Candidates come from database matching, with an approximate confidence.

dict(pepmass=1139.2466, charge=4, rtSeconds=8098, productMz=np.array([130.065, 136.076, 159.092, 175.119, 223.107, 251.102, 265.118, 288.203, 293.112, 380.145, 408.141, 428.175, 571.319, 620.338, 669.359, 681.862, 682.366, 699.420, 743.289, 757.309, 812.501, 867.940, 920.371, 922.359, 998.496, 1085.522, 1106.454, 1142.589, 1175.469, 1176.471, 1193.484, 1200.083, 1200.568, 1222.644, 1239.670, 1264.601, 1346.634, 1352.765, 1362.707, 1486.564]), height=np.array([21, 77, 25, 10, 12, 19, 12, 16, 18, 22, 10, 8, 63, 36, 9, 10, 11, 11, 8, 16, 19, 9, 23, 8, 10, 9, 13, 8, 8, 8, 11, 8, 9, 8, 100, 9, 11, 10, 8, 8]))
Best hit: TM[Oxidation]GHQWYWSYEYTDYEDLC[Propionamide]FDSYMIPTNDLKPGELR
Probability: 0.25
Close rivals: TMGHQW[Oxidation]YWSYEYTDYEDLC[Propionamide]FDSYMIPTNDLKPGELR 0.10
Same sequence; the site is what is uncertain.
Interpreted peaks for the leading candidate: 136.076 is imm(Y), 159.092 is imm(W), 175.119 is y_1, 223.107 is internal SY-CO, 251.102 is internal SY, 265.118 is internal YT, 288.203 is y_2, 293.112 is internal YE, 380.145 is internal SYE, 408.141 is internal DYE, 428.175 is internal PTND, 571.319 is y_5, 620.338 is y_11^2, 669.359 is internal PTNDLK, 699.420 is y_6, 757.309 is b_6, 812.501 is y_7, 920.371 is b_7, 998.496 is y_17^2, 1085.522 is y_18^2, 1106.454 is b_8, 1175.469 is b_9-H2O, 1176.471 is b_9-H2O iso1, 1193.484 is b_9, 1222.644 is y_11-NH3, 1239.670 is y_11, 1352.765 is y_12

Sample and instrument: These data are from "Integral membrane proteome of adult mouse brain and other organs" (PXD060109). Organism: Mus musculus. Sample details: genotype: wild type; material: heart; extract: integral membrane fraction (carbonate-extracted); time: adult. The proteins were cleaved with trypsin.